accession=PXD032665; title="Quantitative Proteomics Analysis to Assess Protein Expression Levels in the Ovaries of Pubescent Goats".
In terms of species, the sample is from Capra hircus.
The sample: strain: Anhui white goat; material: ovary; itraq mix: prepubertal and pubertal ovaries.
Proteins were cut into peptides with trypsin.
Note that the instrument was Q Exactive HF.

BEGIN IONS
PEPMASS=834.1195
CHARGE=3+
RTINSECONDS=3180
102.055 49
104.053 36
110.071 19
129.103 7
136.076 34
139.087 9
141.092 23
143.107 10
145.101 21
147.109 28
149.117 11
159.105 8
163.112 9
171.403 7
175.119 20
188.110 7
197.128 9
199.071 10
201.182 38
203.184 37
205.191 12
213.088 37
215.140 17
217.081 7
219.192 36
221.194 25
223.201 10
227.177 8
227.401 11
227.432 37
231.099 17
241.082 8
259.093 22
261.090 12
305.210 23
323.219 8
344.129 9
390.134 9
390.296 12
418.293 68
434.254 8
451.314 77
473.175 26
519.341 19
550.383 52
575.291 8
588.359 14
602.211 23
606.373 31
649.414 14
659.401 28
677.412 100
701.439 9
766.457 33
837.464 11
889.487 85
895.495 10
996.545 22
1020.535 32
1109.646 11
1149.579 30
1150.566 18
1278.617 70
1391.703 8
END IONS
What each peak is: immonium E 102.055, immonium M 104.053, internal-LT-H2O 197.128, internal-ES-H2O 199.071, internal-PD 213.088, internal-LT 215.140, internal-ES 217.081, internal-TE 231.099, internal-EE-H2O 241.082, internal-EE 259.093, internal-ME 261.090, intact tag 305.210, internal-MEE 390.134, a1 390.296, b1 418.293, y1 451.314, b2 519.341, y2 550.383, b3-H2O 588.359, internal-PDMEE 602.211, b3 606.373, a4 649.414, b4-H2O 659.401, b4 677.412, y4 766.457, b6 889.487, y5 895.495, y6 996.545, b7 1020.535, y7 1109.646, b8 1149.579, b9 1278.617, b10 1391.703
Shortlist:
1. (+304.21)-ITSAPDMEEILTESEVK(+304.21), 90%
Modified residues: an iTRAQ 8-plex tag on the N-terminus and an iTRAQ 8-plex tag on K17; Formula: C94[13C]14H182N24[15N]2O38S; Monoisotopic mass: 2499.3239 Da; Error: +5.1 ppm; Explained intensity: 65%; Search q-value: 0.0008; Species: Capra hircus; Observed mass: 2499.337 Da; Residues the ladder does not order: P5-D6, S14-E15